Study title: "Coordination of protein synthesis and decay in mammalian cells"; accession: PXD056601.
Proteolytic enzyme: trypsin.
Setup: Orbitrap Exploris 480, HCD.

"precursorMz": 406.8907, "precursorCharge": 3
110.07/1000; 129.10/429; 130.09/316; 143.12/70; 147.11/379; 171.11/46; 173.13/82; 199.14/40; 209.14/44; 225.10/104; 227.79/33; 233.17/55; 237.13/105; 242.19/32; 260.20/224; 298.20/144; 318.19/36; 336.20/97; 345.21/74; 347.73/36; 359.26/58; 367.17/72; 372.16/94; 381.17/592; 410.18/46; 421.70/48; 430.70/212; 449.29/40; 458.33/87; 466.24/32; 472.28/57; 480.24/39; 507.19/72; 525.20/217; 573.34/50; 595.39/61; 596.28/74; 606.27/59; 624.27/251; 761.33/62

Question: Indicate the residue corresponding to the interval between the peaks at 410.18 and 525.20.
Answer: The two peaks differ by 115.02; this matches aspartate (D), residue mass 115.03.

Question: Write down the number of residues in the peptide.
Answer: Peptide length = 11 residues.

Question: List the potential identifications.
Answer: HSGQDVHVVLK - 99%

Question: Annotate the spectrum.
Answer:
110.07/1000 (H immonium); 129.10/429 (y1-H2O+); 130.09/316 (y1-NH3+); 143.12/70 (none); 147.11/379 (y1+); 171.11/46 (none); 173.13/82 (none); 199.14/40 (VV internal); 209.14/44 (VH-CO internal); 225.10/104 (b2+); 227.79/33 (none); 233.17/55 (none); 237.13/105 (VH internal); 242.19/32 (y2-H2O+); 260.20/224 (y2+); 298.20/144 (y5++); 318.19/36 (none); 336.20/97 (VHV internal); 345.21/74 (none); 347.73/36 (y6++); 359.26/58 (y3+); 367.17/72 (none); 372.16/94 (b7-H2O++); 381.17/592 (b7++); 410.18/46 (b4+); 421.70/48 (b8-H2O++); 430.70/212 (b8++); 449.29/40 (HVVL internal); 458.33/87 (y4+); 466.24/32 (none); 472.28/57 (none); 480.24/39 (b9++); 507.19/72 (b5-H2O+); 525.20/217 (b5+); 573.34/50 (none); 595.39/61 (y5+); 596.28/74 (a6+); 606.27/59 (none); 624.27/251 (b6+); 761.33/62 (b7+)

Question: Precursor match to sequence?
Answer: The calculated m/z comes out at 406.8912, for an error of -1.1 ppm.

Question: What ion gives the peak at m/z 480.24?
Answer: m/z 480.24, ion b9++, the first 9 residues (HSGQDVHVV), charge 2+.